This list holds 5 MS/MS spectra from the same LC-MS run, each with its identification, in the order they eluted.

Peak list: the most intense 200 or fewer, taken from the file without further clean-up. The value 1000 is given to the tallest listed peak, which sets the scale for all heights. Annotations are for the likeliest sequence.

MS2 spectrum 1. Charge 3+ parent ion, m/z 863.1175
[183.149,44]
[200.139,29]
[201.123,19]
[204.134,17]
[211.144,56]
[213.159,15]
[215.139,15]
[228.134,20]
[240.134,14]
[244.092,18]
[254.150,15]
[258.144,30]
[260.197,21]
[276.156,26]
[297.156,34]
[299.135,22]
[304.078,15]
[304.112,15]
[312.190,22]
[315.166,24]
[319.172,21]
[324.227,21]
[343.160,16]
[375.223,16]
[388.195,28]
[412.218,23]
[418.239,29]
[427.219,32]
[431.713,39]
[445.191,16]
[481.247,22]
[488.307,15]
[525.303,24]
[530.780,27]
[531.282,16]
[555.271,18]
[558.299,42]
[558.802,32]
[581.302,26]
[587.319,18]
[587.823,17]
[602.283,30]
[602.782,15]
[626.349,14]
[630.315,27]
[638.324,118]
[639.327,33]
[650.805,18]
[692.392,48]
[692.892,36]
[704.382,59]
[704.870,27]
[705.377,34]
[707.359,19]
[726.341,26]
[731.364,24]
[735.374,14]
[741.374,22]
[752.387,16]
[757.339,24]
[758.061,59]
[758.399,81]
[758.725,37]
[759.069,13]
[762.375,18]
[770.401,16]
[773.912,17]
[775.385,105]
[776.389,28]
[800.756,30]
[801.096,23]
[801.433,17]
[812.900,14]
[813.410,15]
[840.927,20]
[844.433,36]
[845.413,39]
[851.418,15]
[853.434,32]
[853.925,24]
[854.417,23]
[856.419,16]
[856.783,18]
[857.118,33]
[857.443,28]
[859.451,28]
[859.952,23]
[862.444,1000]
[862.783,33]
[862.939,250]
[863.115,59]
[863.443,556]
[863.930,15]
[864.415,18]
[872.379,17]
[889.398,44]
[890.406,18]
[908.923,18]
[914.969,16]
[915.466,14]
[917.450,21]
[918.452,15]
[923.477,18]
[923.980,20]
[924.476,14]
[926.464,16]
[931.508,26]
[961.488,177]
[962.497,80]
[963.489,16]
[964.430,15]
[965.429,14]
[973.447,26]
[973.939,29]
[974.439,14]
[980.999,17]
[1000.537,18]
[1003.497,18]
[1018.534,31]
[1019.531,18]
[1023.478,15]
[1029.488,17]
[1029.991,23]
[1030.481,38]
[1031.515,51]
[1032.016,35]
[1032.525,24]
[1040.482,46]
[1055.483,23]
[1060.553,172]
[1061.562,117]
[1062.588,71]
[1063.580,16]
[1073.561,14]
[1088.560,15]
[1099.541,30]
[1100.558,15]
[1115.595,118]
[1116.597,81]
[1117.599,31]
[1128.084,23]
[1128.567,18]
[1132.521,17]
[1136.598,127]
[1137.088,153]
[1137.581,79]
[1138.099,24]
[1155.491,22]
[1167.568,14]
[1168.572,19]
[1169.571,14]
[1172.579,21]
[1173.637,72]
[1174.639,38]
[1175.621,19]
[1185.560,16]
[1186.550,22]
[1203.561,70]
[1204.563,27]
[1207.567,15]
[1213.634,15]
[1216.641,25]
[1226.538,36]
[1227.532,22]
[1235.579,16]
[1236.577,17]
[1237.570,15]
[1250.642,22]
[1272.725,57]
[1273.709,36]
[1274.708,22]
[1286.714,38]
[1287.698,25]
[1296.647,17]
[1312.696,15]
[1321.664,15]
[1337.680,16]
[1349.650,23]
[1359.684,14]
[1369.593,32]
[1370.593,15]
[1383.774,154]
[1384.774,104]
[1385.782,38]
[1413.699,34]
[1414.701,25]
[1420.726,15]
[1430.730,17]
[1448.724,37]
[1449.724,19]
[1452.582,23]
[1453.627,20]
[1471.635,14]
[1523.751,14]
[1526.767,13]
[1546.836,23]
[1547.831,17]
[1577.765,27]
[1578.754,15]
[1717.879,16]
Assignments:
319.172	y3
418.239	y4
581.302	y5
638.324	y6
775.385	y7
388.195	y7(2+)
431.713	y8(2+)
961.488	y9
481.247	y9(2+)
1060.553	y10
530.780	y10(2+)
1173.637	y11
587.319	y11(2+)
1286.714	y12
1383.774	y13
692.392	y13(2+)
1546.836	y14
773.912	y14(2+)
1717.879	y16
859.451	y16(2+)
923.477	y17(2+)
980.999	y18(2+)
1031.515	y19(2+)
1136.598	y21(2+)
758.061	y21(3+)
800.756	y22(3+)
315.166	b3
412.218	b4
525.303	b5
626.349	b6
741.374	b7
926.464	b9
1203.561	b11
602.283	b11(2+)
650.805	b12(2+)
1413.699	b13
707.359	b13(2+)
1526.767	b14
914.969	y17-17(2+)
1128.084	y21-17(2+)
297.156	b3-18
254.150	b5-18(2+)
851.418	b8-18
1023.478	b10-17
1185.560	b11-18
1186.550	b11-17
856.783	precursor-18(3+)
857.118	precursor-17(3+)
862.783	precursor(3+)
183.149	int. PL-28
200.139	int. AK
211.144	int. PL
213.159	int. IV
215.139	int. LT
244.092	int. DQ
312.190	int. PLT
324.227	int. PLI
427.219	int. PLTD
531.282	y10(2+) 13C
587.823	y11(2+) 13C
602.782	b11(2+) 13C
639.327	y6 13C
692.892	y13(2+) 13C
758.399	y21(3+) 13C
776.389	y7 13C
801.096	y22(3+) 13C
801.433	y22(3+) 13C2
859.952	y16(2+) 13C
863.115	precursor(3+) 13C
915.466	y17-17(2+) 13C
923.980	y17(2+) 13C
924.476	y17(2+) 13C2
962.497	y9 13C
1032.016	y19(2+) 13C
1032.525	y19(2+) 13C2
1061.562	y10 13C
1174.639	y11 13C
1204.563	b11 13C
1384.774	y13 13C
1385.782	y13 13C2
1414.701	b13 13C
1547.831	y14 13C
Best hit: N[Deamidated]AKPLTDQGNYPLIVVSHGYVGSR at M+1 (prob. 0.90)
Molecular formula: C115H180N32O36; Theoretical neutral mass: 2585.3238 Da; Observed mass: 2586.331 Da (M+1 peak); Residues whose order the peaks leave open: N1-A2, G22-R24

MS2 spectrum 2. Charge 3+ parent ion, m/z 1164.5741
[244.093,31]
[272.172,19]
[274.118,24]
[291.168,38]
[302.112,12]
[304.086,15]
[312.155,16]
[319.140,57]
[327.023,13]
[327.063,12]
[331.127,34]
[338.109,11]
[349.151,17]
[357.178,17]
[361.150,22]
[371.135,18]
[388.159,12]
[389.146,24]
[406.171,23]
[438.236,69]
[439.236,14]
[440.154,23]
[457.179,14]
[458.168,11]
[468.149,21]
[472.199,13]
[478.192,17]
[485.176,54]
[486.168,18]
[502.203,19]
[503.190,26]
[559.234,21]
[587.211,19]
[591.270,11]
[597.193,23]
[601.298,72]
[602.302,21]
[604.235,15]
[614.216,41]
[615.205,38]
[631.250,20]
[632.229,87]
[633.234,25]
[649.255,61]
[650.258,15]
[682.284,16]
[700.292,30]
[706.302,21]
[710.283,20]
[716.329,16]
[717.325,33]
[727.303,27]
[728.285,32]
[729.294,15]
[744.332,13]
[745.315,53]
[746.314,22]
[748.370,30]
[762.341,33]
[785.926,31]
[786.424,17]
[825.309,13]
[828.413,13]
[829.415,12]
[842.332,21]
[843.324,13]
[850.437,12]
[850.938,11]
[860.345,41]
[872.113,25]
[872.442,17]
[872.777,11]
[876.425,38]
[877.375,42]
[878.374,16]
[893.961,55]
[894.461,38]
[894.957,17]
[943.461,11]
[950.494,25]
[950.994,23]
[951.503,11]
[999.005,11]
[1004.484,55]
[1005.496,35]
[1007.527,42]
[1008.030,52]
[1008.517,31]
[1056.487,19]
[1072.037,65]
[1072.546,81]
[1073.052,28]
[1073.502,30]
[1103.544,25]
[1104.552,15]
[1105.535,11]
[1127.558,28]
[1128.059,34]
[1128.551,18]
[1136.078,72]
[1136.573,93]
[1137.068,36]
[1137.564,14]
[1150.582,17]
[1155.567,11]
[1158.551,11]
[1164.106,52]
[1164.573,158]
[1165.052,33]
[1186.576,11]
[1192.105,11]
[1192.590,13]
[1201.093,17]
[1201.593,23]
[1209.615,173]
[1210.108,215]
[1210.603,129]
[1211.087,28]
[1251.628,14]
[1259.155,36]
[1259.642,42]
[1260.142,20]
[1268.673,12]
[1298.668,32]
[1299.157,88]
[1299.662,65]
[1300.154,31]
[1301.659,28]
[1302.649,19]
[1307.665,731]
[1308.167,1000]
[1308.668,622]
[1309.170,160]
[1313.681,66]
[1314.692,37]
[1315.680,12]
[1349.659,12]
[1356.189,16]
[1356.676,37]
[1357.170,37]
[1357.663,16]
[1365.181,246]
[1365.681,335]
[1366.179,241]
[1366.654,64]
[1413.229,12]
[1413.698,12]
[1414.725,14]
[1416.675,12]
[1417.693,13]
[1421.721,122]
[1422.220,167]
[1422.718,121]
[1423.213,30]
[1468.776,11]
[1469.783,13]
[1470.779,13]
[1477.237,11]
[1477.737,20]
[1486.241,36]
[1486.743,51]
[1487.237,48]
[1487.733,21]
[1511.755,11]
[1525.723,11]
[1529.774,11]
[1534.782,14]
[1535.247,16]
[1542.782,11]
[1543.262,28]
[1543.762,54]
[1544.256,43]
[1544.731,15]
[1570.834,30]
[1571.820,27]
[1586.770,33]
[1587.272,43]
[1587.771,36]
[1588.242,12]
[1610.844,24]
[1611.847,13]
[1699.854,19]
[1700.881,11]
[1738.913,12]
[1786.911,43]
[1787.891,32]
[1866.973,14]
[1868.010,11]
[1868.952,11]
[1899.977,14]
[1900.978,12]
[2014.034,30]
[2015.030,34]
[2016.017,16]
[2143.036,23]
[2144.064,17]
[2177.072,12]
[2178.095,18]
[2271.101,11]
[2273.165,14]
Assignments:
291.168	y3
438.236	y4
601.298	y5
748.370	y6
876.425	y8
1004.484	y10
1103.544	y11
1313.681	y13
1469.783	y14
1570.834	y15
785.926	y15(2+)
1699.854	y16
850.437	y16(2+)
1786.911	y17
893.961	y17(2+)
1899.977	y18
950.494	y18(2+)
2014.034	y19
1007.527	y19(2+)
1072.037	y20(2+)
2271.101	y21
1136.078	y21(2+)
1209.615	y22(2+)
1259.155	y23(2+)
1307.665	y24(2+)
1365.181	y25(2+)
1421.721	y26(2+)
1486.241	y27(2+)
1543.262	y28(2+)
1586.770	y29(2+)
319.140	b3
406.171	b4
649.255	b6
762.341	b7
877.375	b8
1073.502	b10
999.005	y19-17(2+)
1127.558	y21-17(2+)
1201.093	y22-17(2+)
1298.668	y24-18(2+)
1356.189	y25-18(2+)
1356.676	y25-17(2+)
1413.229	y26-17(2+)
1477.237	y27-18(2+)
1534.782	y28-17(2+)
302.112	b3-17
388.159	b4-18
389.146	b4-17
502.203	b5-18
503.190	b5-17
631.250	b6-18
632.229	b6-17
744.332	b7-18
745.315	b7-17
860.345	b8-17
1299.157	b24-18(2+)
1158.551	precursor-17(3+)
244.093	int. NE
312.155	int. DPV
331.127	int. SNE
349.151	int. NFS
357.178	int. NEL
478.192	int. FSNE
439.236	y4 13C
602.302	y5 13C
633.234	b6-17 13C
650.258	b6 13C
746.314	b7-17 13C
786.424	y15(2+) 13C
850.938	y16(2+) 13C
878.374	b8 13C
894.461	y17(2+) 13C
894.957	y17(2+) 13C2
950.994	y18(2+) 13C
951.503	y18(2+) 13C2
1005.496	y10 13C
1008.030	y19(2+) 13C
1072.546	y20(2+) 13C
1073.052	y20(2+) 13C2
1104.552	y11 13C
1128.059	y21-17(2+) 13C
1128.551	y21-17(2+) 13C2
1136.573	y21(2+) 13C
1137.068	y21(2+) 13C2
1137.564	y21(2+) 13C3
1201.593	y22-17(2+) 13C
1210.108	y22(2+) 13C
1210.603	y22(2+) 13C2
1299.662	b24-18(2+) 13C
1300.154	b24-18(2+) 13C2
1308.167	y24(2+) 13C
1308.668	y24(2+) 13C2
1309.170	y24(2+) 13C3
1314.692	y13 13C
1357.170	y25-17(2+) 13C
1357.663	y25-17(2+) 13C2
1365.681	y25(2+) 13C
1366.179	y25(2+) 13C2
1422.220	y26(2+) 13C
1422.718	y26(2+) 13C2
1423.213	y26(2+) 13C3
1470.779	y14 13C
1477.737	y27-18(2+) 13C
1486.743	y27(2+) 13C
1487.237	y27(2+) 13C2
1487.733	y27(2+) 13C3
1543.762	y28(2+) 13C
1544.256	y28(2+) 13C2
1587.272	y29(2+) 13C
1587.771	y29(2+) 13C2
1900.978	y18 13C
2015.030	y19 13C
2016.017	y19 13C2
Best hit: GNFSNELDPVFQENLSETRPIVGAGAFYFGSK at M+1 (prob. 0.99)
Molecular formula: C158H232N40O50; Theoretical neutral mass: 3489.6841 Da; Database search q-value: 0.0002; Observed mass: 3490.700 Da (M+1 peak); Residues whose order the peaks leave open: G1-F3, P20-I21, G23-A24, G25-A26, G30-K32

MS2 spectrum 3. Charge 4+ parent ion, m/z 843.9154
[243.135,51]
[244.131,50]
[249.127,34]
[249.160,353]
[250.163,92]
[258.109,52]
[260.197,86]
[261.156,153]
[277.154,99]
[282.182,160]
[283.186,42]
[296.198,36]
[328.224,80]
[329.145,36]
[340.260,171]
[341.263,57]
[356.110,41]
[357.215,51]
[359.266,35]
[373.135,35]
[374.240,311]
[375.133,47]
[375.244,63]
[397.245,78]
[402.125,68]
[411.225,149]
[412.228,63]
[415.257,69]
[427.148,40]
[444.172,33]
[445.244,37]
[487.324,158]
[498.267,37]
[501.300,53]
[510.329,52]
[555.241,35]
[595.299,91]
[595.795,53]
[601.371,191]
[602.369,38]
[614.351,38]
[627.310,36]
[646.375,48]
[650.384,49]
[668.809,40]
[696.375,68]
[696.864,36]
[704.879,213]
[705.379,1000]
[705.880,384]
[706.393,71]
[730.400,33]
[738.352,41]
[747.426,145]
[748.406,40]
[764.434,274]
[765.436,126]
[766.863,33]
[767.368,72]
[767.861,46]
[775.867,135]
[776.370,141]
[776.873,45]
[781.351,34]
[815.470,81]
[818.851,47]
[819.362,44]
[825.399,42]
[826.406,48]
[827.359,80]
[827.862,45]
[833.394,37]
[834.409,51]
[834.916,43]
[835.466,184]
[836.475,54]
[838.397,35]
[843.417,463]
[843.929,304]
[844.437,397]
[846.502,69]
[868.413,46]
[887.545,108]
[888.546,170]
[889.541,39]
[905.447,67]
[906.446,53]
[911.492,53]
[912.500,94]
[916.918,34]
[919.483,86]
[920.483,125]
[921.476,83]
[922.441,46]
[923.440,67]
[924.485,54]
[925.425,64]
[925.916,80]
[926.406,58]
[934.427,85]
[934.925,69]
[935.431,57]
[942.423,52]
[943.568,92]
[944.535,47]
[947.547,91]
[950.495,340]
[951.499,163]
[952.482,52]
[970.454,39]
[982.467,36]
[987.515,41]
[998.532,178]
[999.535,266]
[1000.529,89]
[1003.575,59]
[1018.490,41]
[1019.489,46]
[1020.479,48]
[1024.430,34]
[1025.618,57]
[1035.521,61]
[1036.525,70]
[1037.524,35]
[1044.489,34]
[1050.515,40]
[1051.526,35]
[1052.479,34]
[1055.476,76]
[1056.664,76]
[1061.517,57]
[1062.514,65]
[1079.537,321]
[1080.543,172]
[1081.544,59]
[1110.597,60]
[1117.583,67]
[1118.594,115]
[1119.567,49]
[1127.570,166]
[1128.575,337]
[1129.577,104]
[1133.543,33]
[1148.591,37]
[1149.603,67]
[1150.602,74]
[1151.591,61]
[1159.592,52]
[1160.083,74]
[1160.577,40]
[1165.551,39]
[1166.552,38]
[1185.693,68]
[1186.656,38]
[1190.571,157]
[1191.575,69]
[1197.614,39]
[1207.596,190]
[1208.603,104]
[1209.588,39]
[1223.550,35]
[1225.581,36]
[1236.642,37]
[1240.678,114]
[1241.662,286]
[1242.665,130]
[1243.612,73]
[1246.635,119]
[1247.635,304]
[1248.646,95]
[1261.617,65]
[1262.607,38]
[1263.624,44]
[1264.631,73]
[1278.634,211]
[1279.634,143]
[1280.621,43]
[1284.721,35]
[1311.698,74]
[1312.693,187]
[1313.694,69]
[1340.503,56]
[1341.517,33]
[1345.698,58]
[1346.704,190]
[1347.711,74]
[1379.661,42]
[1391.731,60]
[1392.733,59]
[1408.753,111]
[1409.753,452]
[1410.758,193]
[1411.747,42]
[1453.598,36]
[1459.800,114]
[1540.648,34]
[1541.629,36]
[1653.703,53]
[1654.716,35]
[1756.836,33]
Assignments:
260.197	y2
374.240	y3
487.324	y4
601.371	y5
764.434	y6
835.466	y7
950.495	y8
1079.537	y9
1207.596	y10
1278.634	y11
1391.731	y12
328.224	b3
415.257	b4
1150.602	b10
1264.631	b11
1379.661	b12
775.867	b14(2+)
934.427	b17(2+)
357.215	y3-17
1061.517	y9-18
1062.514	y9-17
1190.571	y10-17
595.299	y10-18(2+)
1261.617	y11-17
397.245	b4-18
510.329	b5-18
1246.635	b11-18
1247.635	b11-17
738.352	b13-18(2+)
766.863	b14-18(2+)
767.368	b14-17(2+)
925.425	b17-18(2+)
925.916	b17-17(2+)
982.467	b18-17(2+)
1236.642	a11
329.145	int. AQE
373.135	int. QED
375.133	int. GMAD
444.172	int. AQED
375.244	y3 13C
765.436	y6 13C
776.370	b14(2+) 13C
776.873	b14(2+) 13C2
836.475	y7 13C
934.925	b17(2+) 13C
935.431	b17(2+) 13C2
951.499	y8 13C
1080.543	y9 13C
1081.544	y9 13C2
1191.575	y10-17 13C
1208.603	y10 13C
1248.646	b11-17 13C
1279.634	y11 13C
1392.733	y12 13C
Best hit: TILSLTDKDYNDNGMADLLAQEDAYNLNIK at M+1 (prob. 0.95)
Molecular formula: C145H231N37O53S; Theoretical neutral mass: 3370.6239 Da; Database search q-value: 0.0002; Observed mass: 3371.632 Da (M+1 peak); Residues whose order the peaks leave open: T1-L3, L5-Y10, N13-G14, M15-D17, I29-K30

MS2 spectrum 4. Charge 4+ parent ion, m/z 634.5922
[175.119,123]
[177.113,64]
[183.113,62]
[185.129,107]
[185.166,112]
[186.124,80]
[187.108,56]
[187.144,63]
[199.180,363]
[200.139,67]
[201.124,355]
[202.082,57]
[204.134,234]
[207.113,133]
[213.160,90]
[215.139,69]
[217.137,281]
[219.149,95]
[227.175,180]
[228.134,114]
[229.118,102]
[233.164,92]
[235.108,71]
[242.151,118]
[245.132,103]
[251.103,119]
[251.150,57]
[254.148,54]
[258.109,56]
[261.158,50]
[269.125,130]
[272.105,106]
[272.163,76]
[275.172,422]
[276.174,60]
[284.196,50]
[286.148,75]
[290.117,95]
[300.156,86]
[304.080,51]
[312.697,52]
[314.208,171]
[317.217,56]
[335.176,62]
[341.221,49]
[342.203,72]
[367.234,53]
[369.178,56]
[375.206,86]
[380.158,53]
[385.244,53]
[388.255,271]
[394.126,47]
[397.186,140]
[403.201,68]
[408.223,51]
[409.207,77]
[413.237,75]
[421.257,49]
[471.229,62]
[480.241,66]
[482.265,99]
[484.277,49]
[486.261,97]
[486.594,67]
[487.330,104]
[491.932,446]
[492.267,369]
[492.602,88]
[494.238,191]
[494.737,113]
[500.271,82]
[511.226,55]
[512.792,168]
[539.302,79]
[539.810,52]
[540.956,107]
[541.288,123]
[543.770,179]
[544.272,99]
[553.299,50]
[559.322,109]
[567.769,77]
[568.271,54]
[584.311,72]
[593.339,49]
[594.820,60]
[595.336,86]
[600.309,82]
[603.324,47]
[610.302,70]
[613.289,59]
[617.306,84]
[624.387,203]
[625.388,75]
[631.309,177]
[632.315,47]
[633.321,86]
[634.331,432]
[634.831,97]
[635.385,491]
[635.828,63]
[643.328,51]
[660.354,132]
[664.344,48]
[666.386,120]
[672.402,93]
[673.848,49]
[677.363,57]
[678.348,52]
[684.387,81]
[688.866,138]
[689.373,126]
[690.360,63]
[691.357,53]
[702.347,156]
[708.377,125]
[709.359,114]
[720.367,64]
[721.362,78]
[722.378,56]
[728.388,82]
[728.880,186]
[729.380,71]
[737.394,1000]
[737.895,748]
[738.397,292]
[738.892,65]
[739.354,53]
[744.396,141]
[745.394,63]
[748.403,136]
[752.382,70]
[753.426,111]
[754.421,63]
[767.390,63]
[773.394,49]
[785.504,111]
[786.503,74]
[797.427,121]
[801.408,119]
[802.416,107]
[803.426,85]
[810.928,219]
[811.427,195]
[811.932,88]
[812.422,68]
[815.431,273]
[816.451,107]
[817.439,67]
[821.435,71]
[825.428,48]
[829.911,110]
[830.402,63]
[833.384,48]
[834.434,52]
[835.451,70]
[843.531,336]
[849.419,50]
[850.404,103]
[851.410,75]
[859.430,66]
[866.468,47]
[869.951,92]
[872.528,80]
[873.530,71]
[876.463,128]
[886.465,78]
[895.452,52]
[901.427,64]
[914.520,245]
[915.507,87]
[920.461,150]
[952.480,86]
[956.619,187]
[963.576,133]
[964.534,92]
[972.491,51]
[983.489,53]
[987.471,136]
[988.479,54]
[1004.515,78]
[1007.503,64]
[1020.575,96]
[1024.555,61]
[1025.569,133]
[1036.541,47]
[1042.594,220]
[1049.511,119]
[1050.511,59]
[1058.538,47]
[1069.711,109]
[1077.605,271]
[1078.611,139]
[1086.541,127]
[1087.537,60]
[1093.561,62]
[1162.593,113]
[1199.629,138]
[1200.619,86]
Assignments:
204.134	y2
275.172	y3
388.255	y4
487.330	y5
624.387	y6
312.697	y6(2+)
753.426	y7
1020.575	y10
1077.605	y11
539.302	y11(2+)
660.354	y13(2+)
688.866	y14(2+)
737.394	y15(2+)
491.932	y15(3+)
810.928	y16(2+)
540.956	y16(3+)
290.117	b3
403.201	b4
631.309	b6
744.396	b7
815.431	b8
186.124	y2-18
187.108	y2-17
594.820	y12-17(2+)
728.388	y15-18(2+)
728.880	y15-17(2+)
272.105	b3-18
797.427	b8-18
375.206	a4
242.151	int. IAG
254.148	int. SAL-18
269.125	int. PGN
272.163	int. SAL
284.196	int. LAV
300.156	int. DLA
341.221	int. VIAG
342.203	int. LLD
385.244	int. SALL
397.186	int. PGNQ
413.237	int. ALLD
421.257	int. HVIA
511.226	int. PGNQGG
276.174	y3 13C
492.267	y15(3+) 13C
492.602	y15(3+) 13C2
541.288	y16(3+) 13C
625.388	y6 13C
632.315	b6 13C
689.373	y14(2+) 13C
729.380	y15-17(2+) 13C
737.895	y15(2+) 13C
738.397	y15(2+) 13C2
738.892	y15(2+) 13C3
745.394	b7 13C
811.427	y16(2+) 13C
811.932	y16(2+) 13C2
1078.611	y11 13C
Best hit: MSALLDLAVFPGNQGGPLEHVIAGK at M+1 (prob. 0.99)
Molecular formula: C114H184N30O33S; Theoretical neutral mass: 2533.3363 Da; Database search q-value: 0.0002; Source protein: Serine hydroxymethyltransferase (glyA, A0ABY0U9V5); Position in protein: 254-278; Observed mass: 2534.340 Da (M+1 peak); Residues whose order the peaks leave open: M1-A3, L5-D6, N13-Q14, G16-L18, G24-K25

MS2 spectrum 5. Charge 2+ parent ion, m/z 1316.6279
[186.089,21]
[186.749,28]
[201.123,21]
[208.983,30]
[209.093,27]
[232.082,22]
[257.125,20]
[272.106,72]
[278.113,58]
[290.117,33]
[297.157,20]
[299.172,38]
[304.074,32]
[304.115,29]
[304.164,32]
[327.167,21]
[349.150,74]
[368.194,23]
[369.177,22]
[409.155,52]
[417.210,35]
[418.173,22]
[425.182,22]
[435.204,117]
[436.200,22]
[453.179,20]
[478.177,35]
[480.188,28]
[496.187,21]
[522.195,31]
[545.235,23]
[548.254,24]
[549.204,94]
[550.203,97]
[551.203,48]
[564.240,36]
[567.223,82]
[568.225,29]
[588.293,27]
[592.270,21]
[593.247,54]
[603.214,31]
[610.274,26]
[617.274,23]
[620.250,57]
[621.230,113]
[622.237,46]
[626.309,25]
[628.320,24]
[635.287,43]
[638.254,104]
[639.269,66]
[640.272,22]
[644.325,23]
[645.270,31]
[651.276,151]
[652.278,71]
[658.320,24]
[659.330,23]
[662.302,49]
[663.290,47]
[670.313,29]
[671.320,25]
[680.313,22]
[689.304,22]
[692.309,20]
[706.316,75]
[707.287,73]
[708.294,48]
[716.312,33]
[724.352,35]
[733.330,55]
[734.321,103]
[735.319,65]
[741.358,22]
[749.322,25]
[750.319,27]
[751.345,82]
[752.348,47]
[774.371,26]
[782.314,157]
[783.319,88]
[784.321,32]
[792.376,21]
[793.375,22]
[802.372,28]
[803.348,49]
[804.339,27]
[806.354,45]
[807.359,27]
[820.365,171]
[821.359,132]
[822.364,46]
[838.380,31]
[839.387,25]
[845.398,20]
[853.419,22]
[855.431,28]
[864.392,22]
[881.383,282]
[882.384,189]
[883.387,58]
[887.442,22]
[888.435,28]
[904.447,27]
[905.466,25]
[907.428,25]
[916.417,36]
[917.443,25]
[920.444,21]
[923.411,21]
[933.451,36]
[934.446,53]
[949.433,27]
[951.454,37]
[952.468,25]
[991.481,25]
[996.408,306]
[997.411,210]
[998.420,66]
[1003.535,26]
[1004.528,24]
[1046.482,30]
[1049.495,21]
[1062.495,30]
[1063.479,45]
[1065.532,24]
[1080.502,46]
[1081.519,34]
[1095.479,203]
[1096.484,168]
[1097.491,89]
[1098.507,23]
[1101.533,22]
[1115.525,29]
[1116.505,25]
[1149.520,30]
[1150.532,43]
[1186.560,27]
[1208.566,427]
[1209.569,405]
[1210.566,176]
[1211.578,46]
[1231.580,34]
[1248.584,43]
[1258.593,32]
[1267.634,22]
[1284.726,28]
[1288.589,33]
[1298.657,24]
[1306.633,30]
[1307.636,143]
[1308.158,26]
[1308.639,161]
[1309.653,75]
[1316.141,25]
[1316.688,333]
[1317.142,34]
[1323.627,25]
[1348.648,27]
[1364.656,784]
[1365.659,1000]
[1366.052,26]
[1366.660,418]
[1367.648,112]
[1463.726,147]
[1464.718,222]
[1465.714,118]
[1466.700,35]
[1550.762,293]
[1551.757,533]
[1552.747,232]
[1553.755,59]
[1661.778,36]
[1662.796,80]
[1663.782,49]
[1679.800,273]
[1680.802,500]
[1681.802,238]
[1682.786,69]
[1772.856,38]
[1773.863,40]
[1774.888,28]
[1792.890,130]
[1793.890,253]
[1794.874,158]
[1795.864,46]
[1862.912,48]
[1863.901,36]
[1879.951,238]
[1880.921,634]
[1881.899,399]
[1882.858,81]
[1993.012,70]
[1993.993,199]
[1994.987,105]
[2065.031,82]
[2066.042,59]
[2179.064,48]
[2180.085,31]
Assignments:
304.164	y2
435.204	y3
564.240	y4
651.276	y5
782.314	y6
881.383	y7
996.408	y8
1095.479	y9
1208.566	y10
1307.636	y11
1364.656	y12
1463.726	y13
1550.762	y14
1679.800	y15
1792.890	y16
1879.951	y17
1993.012	y18
290.117	b3
453.179	b4
567.223	b5
638.254	b6
751.345	b7
838.380	b8
951.454	b9
1080.502	b10
1323.627	b13
418.173	y3-17
1661.778	y15-18
1662.796	y15-17
1774.888	y16-18
888.435	y16-17(2+)
1862.912	y17-17
272.106	b3-18
549.204	b5-18
550.203	b5-17
620.250	b6-18
621.230	b6-17
733.330	b7-18
734.321	b7-17
820.365	b8-18
933.451	b9-18
934.446	b9-17
1062.495	b10-18
1063.479	b10-17
1149.520	b11-18
1150.532	b11-17
1248.584	b12-18
2179.064	b21-17
425.182	a4
1306.633	precursor-18(2+)
186.089	int. NA
201.123	int. LS
278.113	int. YN
299.172	int. NAL
349.150	int. YNA
409.155	int. MYN
496.187	int. SMYN
551.203	b5-17 13C
568.225	b5 13C
622.237	b6-17 13C
652.278	y5 13C
735.319	b7-17 13C
752.348	b7 13C
783.319	y6 13C
784.321	y6 13C2
839.387	b8 13C
882.384	y7 13C
883.387	y7 13C2
997.411	y8 13C
998.420	y8 13C2
1096.484	y9 13C
1097.491	y9 13C2
1209.569	y10 13C
1210.566	y10 13C2
1211.578	y10 13C3
1308.639	y11 13C
1309.653	y11 13C2
1365.659	y12 13C
1366.660	y12 13C2
1464.718	y13 13C
1465.714	y13 13C2
1551.757	y14 13C
1680.802	y15 13C
1681.802	y15 13C2
1793.890	y16 13C
1863.901	y17-17 13C
2180.085	b21-17 13C
Best hit: ASMYNALSLESVGVLVDVMSEMER at M+2 (prob. 0.99)
Molecular formula: C111H184N28O39S3; Theoretical neutral mass: 2629.2438 Da; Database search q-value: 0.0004; Observed mass: 2631.241 Da (M+2 peak); Residues whose order the peaks leave open: A1-M3, E23-R24

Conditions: Sample species: Maribacter sp. MAR_2009_72. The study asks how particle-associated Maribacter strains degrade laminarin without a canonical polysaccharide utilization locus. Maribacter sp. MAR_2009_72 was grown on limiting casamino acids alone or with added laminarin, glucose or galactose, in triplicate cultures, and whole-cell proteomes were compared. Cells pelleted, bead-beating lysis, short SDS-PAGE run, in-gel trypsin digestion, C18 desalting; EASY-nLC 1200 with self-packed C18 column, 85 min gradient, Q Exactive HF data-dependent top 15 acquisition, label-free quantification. Peptides were produced with trypsin as the protease. Mass spectrometer Q Exactive HF, fragmentation HCD.